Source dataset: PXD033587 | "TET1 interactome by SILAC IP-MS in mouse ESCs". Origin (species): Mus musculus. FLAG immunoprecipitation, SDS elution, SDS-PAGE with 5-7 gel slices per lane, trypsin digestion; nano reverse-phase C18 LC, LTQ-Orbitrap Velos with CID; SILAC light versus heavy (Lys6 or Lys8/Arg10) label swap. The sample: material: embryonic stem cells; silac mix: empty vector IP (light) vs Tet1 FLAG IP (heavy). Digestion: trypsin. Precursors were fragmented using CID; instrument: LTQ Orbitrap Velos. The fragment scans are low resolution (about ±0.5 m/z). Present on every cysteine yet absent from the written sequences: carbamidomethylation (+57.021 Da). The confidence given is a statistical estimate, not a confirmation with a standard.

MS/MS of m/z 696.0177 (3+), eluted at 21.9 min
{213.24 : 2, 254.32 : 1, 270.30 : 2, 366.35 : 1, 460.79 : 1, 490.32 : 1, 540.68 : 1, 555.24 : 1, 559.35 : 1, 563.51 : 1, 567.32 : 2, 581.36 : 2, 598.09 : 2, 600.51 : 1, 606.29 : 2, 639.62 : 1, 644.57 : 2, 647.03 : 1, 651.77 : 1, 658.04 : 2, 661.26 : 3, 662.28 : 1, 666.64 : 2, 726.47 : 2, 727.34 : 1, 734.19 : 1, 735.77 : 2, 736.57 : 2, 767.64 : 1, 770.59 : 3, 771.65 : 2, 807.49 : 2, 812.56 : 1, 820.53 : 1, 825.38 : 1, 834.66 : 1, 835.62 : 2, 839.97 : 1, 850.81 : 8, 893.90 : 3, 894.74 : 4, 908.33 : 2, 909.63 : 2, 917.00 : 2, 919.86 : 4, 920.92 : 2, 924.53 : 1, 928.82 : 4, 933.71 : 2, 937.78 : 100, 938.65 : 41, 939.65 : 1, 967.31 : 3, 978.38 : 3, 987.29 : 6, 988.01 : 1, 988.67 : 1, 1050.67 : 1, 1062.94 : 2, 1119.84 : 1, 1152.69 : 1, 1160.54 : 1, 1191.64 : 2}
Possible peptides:
1) IVSSNDVGHDEYSTQSLVK(+8)	99%
Modifications: a heavy SILAC label on K19 | Molecular formula: C82[13C]6H140N22[15N]2O34 | Calculated monoisotopic mass: 2085.0106 Da | Error: +9.9 ppm | Intensity explained: 51% | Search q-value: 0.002 | From protein: Spectrin beta chain, non-erythrocytic 1 (Sptbn1, Q62261) | Organism: Mus musculus | Observed mass: 2085.031 Da
Interpreted peaks: 937.78: y17 2+; 850.81: y15 2+; 987.29: y18 2+; 928.82: y17-H2O 2+; 893.90: y16 2+; 770.59: y7; 213.24: b2; 909.63: b9; 933.71: y8; 771.65: y7 iso1